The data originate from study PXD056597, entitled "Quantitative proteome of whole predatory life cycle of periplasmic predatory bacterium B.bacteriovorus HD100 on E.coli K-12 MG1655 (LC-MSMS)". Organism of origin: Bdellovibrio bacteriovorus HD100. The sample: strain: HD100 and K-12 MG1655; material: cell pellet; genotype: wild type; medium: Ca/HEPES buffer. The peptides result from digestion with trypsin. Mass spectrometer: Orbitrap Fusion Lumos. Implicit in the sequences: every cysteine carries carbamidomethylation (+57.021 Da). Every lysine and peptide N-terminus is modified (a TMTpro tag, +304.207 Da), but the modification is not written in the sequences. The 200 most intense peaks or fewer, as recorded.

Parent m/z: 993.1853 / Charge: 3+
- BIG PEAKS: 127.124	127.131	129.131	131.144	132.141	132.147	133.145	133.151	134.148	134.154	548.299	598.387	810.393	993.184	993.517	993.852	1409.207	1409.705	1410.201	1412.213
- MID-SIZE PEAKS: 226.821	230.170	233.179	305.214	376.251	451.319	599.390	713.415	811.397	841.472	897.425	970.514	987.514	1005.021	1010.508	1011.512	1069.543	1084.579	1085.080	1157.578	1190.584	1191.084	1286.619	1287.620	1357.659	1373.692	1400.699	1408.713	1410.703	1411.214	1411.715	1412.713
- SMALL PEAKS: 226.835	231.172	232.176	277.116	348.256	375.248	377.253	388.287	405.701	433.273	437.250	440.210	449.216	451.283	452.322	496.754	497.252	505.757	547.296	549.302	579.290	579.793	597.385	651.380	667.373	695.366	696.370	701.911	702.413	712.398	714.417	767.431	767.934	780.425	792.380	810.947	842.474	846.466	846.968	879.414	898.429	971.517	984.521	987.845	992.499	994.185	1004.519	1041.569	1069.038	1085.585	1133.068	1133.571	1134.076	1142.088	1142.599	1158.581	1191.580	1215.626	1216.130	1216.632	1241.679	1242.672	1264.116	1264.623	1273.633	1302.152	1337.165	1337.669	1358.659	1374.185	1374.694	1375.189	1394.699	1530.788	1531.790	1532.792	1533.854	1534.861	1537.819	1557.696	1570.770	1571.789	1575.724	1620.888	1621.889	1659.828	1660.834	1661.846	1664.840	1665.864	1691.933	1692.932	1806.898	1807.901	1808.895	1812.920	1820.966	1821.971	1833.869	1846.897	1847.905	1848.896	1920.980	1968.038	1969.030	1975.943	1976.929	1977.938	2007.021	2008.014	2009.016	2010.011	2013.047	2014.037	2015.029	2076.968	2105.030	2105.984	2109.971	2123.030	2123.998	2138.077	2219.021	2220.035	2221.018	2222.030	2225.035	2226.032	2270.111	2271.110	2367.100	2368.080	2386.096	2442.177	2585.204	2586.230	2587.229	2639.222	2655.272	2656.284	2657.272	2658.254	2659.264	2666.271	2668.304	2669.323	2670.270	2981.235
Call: AGDFDSLFEASMKEQDFK
Confidence: 99%
Competing matches: nothing close
Precursor error: -0.7 ppm
Share of listed intensity explained: 72%
Bonds covered: 17 of 17
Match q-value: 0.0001
Protein: Small ribosomal subunit protein bS1 (rpsA, Q6MP05)
Location: 36-53
Protein's organism: Bdellovibrio bacteriovorus
Measured neutral mass: 2976.534 Da
Residues the ladder does not order: none
Peaks accounted for: 451.319 y1, 598.387 y2, 713.415 y3, 841.472 y4, 970.514 y5, 701.911 y6^2, 1533.854 y7, 767.431 y7^2, 1620.888 y8, 810.947 y8^2, 1691.933 y9, 846.466 y9^2, 1820.966 y10, 1968.038 y11, 984.521 y11^2, 1084.579 y13^2, 1142.088 y14^2, 1215.626 y15^2, 376.251 b1, 433.273 b2, 548.299 b3, 695.366 b4, 810.393 b5, 897.425 b6, 1010.508 b7, 1157.578 b8, 1286.619 b9, 1357.659 b10, 1575.724 b12, 2008.014 b13, 1004.519 b13^2, 1069.038 b14^2, 1133.068 b15^2, 1190.584 b16^2, 1264.116 b17^2, 1133.571 y14-NH3^2, 1264.623 y16-NH3^2, 792.380 b5-H2O, 879.414 b6-H2O, 348.256 a1, 667.373 a4, 987.514 precursor-NH3^3, 993.184 precursor^3, 277.116 int FE, 651.380 int SMK, 780.425 int SMKE, 305.214 intact tag, 127.124 reporter, 127.131 reporter, 129.131 reporter, 131.144 reporter, 132.141 reporter, 132.147 reporter, 133.145 reporter, 133.151 reporter, 134.148 reporter, 134.154 reporter, 377.253 b1 isotope, 452.322 y1 isotope, 549.302 b3 isotope, 599.390 y2 isotope, 696.370 b4 isotope, 702.413 y6^2 isotope, 714.417 y3 isotope, 767.934 y7^2 isotope, 811.397 b5 isotope, 842.474 y4 isotope, 846.968 y9^2 isotope, 898.429 b6 isotope, 971.517 y5 isotope, 987.845 precursor-NH3^3 isotope, 993.517 precursor^3 isotope, 993.852 precursor^3 2nd isotope, 994.185 precursor^3 3rd isotope, 1005.021 b13^2 isotope, 1011.512 b7 isotope, 1069.543 b14^2 isotope, 1085.080 y13^2 isotope, 1085.585 y13^2 2nd isotope, 1134.076 y14-NH3^2 isotope, 1142.599 y14^2 isotope, 1158.581 b8 isotope, 1191.084 b16^2 isotope, 1191.580 b16^2 2nd isotope, 1216.130 y15^2 isotope, 1216.632 y15^2 2nd isotope, 1287.620 b9 isotope, 1358.659 b10 isotope, 1534.861 y7 isotope, 1621.889 y8 isotope, 1692.932 y9 isotope, 1821.971 y10 isotope, 1969.030 y11 isotope, 2009.016 b13 isotope, 2010.011 b13 2nd isotope